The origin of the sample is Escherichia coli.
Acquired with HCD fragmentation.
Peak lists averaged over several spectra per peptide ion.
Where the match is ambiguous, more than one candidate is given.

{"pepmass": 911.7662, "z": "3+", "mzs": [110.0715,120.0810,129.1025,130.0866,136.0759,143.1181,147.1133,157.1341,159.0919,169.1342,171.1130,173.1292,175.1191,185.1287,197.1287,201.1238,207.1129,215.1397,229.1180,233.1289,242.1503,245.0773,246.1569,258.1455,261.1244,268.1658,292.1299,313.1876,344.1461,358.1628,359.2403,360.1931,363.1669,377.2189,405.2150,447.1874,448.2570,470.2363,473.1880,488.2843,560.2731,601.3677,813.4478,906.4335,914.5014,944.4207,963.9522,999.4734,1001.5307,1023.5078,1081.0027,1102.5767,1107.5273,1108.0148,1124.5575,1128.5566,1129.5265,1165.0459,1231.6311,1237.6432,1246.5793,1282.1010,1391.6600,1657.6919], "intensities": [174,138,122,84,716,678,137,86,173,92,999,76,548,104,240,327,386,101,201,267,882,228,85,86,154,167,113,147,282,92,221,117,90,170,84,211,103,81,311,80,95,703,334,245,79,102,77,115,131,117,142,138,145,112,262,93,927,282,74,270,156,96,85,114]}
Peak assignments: 175.1191 is y1, 246.1569 is y2, 359.2403 is y3, 488.2843 is y4, 601.3677 is y5, 813.4478 is y7, 914.5014 is y8, 1001.5307 is y9, 1102.5767 is y10, 906.4335 is y15++, 963.9522 is y16++, 999.4734 is y17++, 1081.0027 is y18++, 1129.5265 is y19++, 1165.0459 is y20++, 1246.5793 is y21++, 1282.1010 is y22++, 171.1130 is b2, 242.1503 is b3, 405.2150 is b4, 143.1181 is a2, 377.2189 is a4, 157.1341 is internal-LA-CO, 185.1287 is internal-LA, 201.1238 is internal-DL-CO, 229.1180 is internal-DL, 233.1289 is internal-PY-CO, 261.1244 is internal-PY, 358.1628 is internal-DLE, 447.1874 is internal-PYAD, 560.2731 is internal-PYADL, 136.0759 is immonium Y, 159.0919 is immonium W
Possible sequences:
  GLAYAPYADLVWC(+57.02)ETSTPDLELAR with a sodium ion in place of a proton (+21.982 Da); the site is not settled - 0.99
Source protein: Isocitrate lyase (aceA, P0A9G6)
Protein positions: 276-299
Protein's organism: Escherichia coli